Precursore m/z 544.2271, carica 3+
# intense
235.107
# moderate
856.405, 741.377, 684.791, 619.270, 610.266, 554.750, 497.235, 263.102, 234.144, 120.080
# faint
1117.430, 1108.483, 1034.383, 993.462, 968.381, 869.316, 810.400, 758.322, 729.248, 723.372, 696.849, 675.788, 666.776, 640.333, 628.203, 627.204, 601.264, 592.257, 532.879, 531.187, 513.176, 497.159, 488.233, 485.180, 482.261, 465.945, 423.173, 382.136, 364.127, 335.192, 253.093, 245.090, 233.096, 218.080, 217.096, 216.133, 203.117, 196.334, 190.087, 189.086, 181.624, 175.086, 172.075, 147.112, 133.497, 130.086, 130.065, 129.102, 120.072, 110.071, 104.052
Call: DFMEDHN[Deamidated]TGTFTSK
Confidence: very high, 99%
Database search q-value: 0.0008
Fragment annotation: 104.05 is immonium M; 110.07 is immonium H; 120.08 is immonium F; 129.10 is y1-H2O+; 130.09 is y1-NH3+; 147.11 is y1+; 189.09 is internal-TS; 216.13 is y2-H2O+; 234.14 is y2+; 235.11 is a2+; 245.09 is b2-H2O+; 253.09 is internal-DH; 263.10 is b2+; 335.19 is y3+; 364.13 is internal-EDH-H2O; 382.14 is internal-EDH; 482.26 is y4+; 488.23 is y9-H2O++; 497.16 is internal-EDHN[Deamidated]; 497.24 is y9++; 513.18 is internal-MEDH; 554.75 is y10++; 610.27 is y11-H2O++; 619.27 is y11++; 640.33 is y6+; 675.79 is y12-H2O++; 684.79 is y12++; 723.37 is y7-H2O+; 741.38 is y7+; 758.32 is y13++; 856.41 is y8+; 993.46 is y9+; 1108.48 is y10+

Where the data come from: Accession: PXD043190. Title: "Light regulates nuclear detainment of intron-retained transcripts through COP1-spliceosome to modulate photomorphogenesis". organism=Arabidopsis thaliana. Sample conditions: genotype: DCS1 overexpression (YFP tag); treatment: immunoprecipitation bait DCS1 (YFP tag). The proteins underwent trypsin digestion. Fragment spectra were generated by HCD and measured on Orbitrap Fusion.